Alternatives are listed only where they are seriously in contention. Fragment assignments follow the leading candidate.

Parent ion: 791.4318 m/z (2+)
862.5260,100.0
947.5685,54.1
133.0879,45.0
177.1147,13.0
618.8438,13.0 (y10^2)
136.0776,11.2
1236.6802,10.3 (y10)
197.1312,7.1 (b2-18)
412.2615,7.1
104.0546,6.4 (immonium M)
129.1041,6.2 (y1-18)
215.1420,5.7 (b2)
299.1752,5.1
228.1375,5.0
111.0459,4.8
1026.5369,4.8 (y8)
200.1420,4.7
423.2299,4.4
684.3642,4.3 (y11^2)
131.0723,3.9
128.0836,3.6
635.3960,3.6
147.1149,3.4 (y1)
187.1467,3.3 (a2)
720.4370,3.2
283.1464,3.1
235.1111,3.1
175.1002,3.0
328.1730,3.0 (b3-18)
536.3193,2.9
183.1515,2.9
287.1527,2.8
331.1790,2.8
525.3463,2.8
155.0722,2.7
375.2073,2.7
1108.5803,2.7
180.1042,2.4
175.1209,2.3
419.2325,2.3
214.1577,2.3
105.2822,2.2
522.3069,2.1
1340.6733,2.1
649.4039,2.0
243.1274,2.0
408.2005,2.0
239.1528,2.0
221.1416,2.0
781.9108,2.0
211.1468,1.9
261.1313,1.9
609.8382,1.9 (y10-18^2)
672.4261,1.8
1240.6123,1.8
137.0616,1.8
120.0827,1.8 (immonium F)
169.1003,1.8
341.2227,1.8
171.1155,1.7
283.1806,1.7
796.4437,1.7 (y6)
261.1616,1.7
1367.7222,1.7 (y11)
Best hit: ITMPLTETFWSKK, 0.90
Modifications: none
Molecular formula: C74H116N16O20S
Theoretical neutral mass: 1580.8273 Da
Share of listed intensity explained: 18%
Bonds covered: 5 of 12
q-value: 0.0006
Residues whose order the peaks leave open: I1-T2, P4-L5, T6-E7, T8-K12

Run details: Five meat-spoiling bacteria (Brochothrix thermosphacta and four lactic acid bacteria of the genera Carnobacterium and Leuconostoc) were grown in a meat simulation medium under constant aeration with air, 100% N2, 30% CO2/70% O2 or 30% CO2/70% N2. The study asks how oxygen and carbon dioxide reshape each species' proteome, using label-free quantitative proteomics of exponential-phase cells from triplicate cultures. Proteins were proteolysed with trypsin. Recorded with HCD fragmentation (instrument: Q Exactive HF-X).